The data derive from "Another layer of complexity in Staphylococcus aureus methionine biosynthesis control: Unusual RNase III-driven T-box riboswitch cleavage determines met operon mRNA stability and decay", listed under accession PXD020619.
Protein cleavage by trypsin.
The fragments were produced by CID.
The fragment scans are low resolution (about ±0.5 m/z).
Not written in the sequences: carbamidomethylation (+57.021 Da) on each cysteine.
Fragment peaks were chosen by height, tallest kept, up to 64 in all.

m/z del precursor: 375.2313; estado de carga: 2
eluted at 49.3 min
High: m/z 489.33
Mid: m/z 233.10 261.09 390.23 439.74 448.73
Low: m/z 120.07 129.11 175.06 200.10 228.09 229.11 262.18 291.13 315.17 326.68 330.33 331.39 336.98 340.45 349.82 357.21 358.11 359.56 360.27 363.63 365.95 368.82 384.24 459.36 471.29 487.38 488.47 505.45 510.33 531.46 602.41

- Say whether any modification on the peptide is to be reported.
  Modifications to report: none.

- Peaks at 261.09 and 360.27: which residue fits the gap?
  It works out to 99.18, which fits valine (V) (residue mass 99.07).

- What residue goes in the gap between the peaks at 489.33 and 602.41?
  The peaks are 113.08 apart, matching leucine or isoleucine (L/I) with residue mass 113.08.

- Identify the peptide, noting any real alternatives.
  FLVVSGK 0.99

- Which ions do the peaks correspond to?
  489.33 (y5) | 233.10 (a2) | 261.09 (b2) | 390.23 (y4) | 360.27 (b3) | 602.41 (y6) | 291.13 (y3)

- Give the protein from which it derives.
  Capsular polysaccharide synthesis enzyme CapF (capF, A0A0H3KDF0), residues 297 to 303.

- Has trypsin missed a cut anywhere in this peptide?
  Count: 0.

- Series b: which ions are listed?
  b2 and b3.